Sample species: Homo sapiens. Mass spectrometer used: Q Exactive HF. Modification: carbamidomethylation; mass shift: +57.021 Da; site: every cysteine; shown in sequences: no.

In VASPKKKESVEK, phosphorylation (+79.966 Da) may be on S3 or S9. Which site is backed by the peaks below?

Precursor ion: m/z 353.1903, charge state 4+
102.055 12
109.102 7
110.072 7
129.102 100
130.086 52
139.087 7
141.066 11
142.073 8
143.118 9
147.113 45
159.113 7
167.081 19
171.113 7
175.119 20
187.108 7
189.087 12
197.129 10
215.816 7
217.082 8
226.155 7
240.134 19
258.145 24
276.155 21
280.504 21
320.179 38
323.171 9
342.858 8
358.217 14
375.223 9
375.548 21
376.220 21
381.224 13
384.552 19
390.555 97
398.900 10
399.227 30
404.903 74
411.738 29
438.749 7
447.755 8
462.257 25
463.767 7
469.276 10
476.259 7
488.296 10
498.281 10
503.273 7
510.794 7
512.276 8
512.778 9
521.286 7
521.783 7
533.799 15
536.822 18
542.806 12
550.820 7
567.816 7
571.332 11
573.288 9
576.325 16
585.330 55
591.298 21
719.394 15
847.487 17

Site: S3. Peptide: VAS[Phospho]PKKKESVEK. Localization to S3 is in line with y4 at 462.257, y9++ at 536.822 and y5 at 591.298; localization to S9 is not.

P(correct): 99%
Peak labels:
m/z 147.113: y1 +K
m/z 276.155: y2 +E
m/z 375.223: y3 +V
m/z 462.257: y4 +S
m/z 591.298: y5 +E
m/z 719.394: y6 +K
m/z 847.487: y7 +K
m/z 488.296: y8++ +K
m/z 536.822: y9++ +P
m/z 358.217: y9+++
m/z 171.113: b2 +VA
m/z 129.102: y1-H2O
m/z 130.086: y1-NH3
m/z 258.145: y2-H2O
m/z 573.288: y5-H2O
m/z 571.332: y10-H3PO4++
m/z 240.134: b3-H3PO4
m/z 469.276: b9-H3PO4++
m/z 143.118: a2
m/z 102.055: immonium E